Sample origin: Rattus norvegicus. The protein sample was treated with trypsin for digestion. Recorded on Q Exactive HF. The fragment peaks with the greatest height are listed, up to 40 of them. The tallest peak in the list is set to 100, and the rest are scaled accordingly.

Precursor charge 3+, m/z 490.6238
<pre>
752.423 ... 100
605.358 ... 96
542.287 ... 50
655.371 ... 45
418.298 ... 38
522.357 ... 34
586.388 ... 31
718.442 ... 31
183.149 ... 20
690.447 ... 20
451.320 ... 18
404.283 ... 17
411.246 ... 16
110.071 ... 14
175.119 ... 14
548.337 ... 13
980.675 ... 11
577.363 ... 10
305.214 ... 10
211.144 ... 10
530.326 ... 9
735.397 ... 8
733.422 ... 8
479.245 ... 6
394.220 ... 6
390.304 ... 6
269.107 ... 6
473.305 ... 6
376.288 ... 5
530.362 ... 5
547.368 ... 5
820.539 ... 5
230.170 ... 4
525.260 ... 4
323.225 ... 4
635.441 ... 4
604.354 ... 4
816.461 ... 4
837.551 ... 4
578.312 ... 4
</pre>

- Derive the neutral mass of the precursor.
  1468.850 Da, i.e. (m/z − 1.00728) × 3.

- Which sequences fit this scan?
  #1 [TMTpro]-VSGGLPLMHVR: firm

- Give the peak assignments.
  175.119 -> y1, 411.246 -> y3, 542.287 -> y4, 655.371 -> y5, 752.423 -> y6, 404.283 -> b1, 548.337 -> b3, 605.358 -> b4, 718.442 -> b5, 394.220 -> y3-NH3, 525.260 -> y4-NH3, 735.397 -> y6-NH3, 473.305 -> b2-H2O, 530.326 -> b3-H2O, 376.288 -> a1, 577.363 -> a4, 690.447 -> a5, 183.149 -> int. LP-CO, 211.144 -> int. LP, 269.107 -> int. MH, 479.245 -> int. PLMH, 578.312 -> int. PLMHV, 110.071 -> imm(H), 305.214 -> intact tag

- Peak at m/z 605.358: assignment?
  That's b4 at m/z 605.358, in other words the first 4 residues (VSGG), charge 1+.

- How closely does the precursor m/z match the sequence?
  The error is -0.9 ppm relative to the theoretical m/z of 490.6242.

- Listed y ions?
  y1, y3, y4, y5 and y6.